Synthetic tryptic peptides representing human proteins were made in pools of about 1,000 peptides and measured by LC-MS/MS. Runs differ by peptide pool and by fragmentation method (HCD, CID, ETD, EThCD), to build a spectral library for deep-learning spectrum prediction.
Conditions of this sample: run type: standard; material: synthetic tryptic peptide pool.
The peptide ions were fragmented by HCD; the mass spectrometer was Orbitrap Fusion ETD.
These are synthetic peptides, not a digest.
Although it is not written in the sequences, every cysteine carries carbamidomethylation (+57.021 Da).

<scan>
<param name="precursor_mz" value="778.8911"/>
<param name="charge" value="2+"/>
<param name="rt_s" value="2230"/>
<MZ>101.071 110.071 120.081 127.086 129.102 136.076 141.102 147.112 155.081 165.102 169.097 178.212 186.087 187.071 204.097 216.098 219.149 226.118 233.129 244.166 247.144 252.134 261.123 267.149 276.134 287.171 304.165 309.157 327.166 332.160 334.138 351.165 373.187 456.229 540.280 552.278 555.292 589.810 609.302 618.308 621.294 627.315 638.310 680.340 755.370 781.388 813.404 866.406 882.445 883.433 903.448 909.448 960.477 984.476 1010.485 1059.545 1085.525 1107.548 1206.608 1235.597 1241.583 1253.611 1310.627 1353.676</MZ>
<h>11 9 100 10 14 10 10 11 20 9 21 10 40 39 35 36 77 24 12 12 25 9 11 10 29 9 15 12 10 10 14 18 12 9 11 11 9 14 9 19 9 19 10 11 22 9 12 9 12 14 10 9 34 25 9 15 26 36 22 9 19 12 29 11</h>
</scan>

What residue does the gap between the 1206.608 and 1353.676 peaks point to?
It works out to 147.068, which fits phenylalanine (F) (residue mass 147.068).

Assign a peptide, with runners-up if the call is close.
VFGPATTQKEFFQG
Assignment confidence: 99%
Also possible: none

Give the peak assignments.
imm Q = 101.071 | imm F = 120.081 | GP-CO internal = 127.086 | PA-CO internal = 141.102 | GP internal = 155.081 | PA internal = 169.097 | y2-H2O = 186.087 | y2-NH3 = 187.071 | y2 = 204.097 | a2 = 219.149 | GPA internal = 226.118 | b2 = 247.144 | FQ internal = 276.134 | b3 = 304.165 | GPAT internal = 327.166 | y3-NH3 = 334.138 | y3 = 351.165 | FGPA internal = 373.187 | KEFF internal = 552.278 | b6-H2O = 555.292 | y11-H2O²⁺ = 618.308 | y11²⁺ = 627.315 | y6 = 755.370 | y7-NH3 = 866.406 | y7 = 883.433 | y8 = 984.476 | b10 = 1059.545 | y9 = 1085.525 | b11 = 1206.608 | y11-H2O = 1235.597 | y11 = 1253.611 | y12 = 1310.627 | b12 = 1353.676

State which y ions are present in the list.
y2, y3, y6, y7, y8, y9, y11 and y12.

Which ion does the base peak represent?
The m/z 120.081 peak is imm F, meaning the immonium ion of phenylalanine.